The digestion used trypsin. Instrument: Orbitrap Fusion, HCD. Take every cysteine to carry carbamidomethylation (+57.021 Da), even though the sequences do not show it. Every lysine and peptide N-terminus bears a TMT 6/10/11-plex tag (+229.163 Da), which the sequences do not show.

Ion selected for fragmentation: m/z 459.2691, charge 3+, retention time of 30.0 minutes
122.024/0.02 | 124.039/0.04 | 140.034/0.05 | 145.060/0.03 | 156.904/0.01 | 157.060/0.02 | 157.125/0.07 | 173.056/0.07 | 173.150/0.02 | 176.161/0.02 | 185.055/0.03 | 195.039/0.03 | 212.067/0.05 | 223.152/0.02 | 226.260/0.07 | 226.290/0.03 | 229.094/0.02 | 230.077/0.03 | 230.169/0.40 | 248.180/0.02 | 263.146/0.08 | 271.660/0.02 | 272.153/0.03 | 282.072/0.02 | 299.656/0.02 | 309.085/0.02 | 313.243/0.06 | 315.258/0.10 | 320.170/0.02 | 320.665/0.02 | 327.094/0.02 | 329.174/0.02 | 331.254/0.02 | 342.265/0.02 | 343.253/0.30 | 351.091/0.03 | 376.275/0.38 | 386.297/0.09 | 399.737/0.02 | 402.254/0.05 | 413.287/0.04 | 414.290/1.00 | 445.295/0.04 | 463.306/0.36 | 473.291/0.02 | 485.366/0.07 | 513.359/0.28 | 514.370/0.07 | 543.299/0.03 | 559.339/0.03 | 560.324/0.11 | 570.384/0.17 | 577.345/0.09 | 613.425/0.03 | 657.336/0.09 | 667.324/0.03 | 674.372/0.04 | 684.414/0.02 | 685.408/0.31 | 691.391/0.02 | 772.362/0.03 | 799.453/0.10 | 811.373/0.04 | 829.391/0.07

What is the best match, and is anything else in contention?
LAVGDNNSK
Confidence: 99%

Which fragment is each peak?
376.275 = y1, 463.306 = y2, 577.345 = y3, 691.391 = y4, 343.253 = b1, 414.290 = b2, 513.359 = b3, 570.384 = b4, 685.408 = b5, 799.453 = b6, 445.295 = y2-H2O, 223.152 = y2-H2O++, 559.339 = y3-H2O, 560.324 = y3-NH3, 674.372 = y4-NH3, 315.258 = a1, 386.297 = a2, 485.366 = a3, 145.060 = internal GD-CO, 173.056 = internal GD, 229.094 = internal NN, 230.077 = internal DN, 230.169 = tag ion

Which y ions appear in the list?
y1, y2, y3 and y4.

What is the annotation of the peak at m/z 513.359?
That peak, m/z 513.359, is b3: the first 3 residues (LAV), charge 1+.

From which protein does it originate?
Ras GTPase-activating-like protein IQGAP1 (IQGAP1, P46940), residues 676 to 684.

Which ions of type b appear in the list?
b1, b2, b3, b4, b5 and b6.